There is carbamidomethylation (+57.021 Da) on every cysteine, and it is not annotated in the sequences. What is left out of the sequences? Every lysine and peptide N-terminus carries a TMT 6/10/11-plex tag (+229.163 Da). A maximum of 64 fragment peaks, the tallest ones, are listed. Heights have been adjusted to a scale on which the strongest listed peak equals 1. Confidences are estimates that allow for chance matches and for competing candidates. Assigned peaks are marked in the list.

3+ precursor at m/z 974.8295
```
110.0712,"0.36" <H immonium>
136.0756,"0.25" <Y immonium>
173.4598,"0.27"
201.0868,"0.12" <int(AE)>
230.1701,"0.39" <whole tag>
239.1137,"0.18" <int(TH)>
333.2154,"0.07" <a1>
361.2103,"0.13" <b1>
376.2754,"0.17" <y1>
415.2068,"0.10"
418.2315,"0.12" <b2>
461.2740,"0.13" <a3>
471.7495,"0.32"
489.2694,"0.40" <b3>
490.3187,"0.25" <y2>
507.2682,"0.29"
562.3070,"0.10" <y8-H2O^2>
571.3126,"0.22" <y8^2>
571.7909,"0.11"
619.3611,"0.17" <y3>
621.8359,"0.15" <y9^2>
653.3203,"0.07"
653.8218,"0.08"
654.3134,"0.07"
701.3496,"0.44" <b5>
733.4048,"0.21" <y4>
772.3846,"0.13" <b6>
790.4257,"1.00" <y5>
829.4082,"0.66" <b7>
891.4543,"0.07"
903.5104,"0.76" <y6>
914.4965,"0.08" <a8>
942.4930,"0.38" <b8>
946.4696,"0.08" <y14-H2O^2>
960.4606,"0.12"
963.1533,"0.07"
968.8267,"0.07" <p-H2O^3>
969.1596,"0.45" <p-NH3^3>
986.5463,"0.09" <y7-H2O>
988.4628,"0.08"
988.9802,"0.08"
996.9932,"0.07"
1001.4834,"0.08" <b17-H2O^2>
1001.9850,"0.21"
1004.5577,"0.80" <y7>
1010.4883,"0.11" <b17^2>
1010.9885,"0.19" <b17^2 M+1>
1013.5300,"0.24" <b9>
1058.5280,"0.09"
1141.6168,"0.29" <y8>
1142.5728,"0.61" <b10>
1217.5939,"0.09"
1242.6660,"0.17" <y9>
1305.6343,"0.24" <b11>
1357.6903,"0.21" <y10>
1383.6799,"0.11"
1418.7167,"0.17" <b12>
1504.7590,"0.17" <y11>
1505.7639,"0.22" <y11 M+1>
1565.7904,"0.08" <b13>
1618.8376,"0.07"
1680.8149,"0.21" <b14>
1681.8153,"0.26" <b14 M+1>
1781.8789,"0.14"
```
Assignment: MGAPDAGLAEYLFDTHTLGNENK - very high
Mods: only the fixed ones | Chemical formula: C123[13C]8H202N30[15N]2O41S | Theoretical neutral mass: 2921.4635 Da | Error: +1.1 ppm | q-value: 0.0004 | Organism: Homo sapiens | Measured neutral mass: 2921.467 Da | Stretches of unproven order: P4-D5

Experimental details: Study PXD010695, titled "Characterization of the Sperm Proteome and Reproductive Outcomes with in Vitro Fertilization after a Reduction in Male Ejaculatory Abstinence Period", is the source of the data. organism=Homo sapiens. Sperm proteins digested with trypsin; label-free LC-MS/MS proteomics and analysis of lysine modifications (trimethyl, butyryl, propionyl, malonyl). Experimental condition: material: sperm from semen; clinical group: normal. Proteins were cut into peptides with trypsin. Spectra from Orbitrap Fusion, fragmentation method HCD.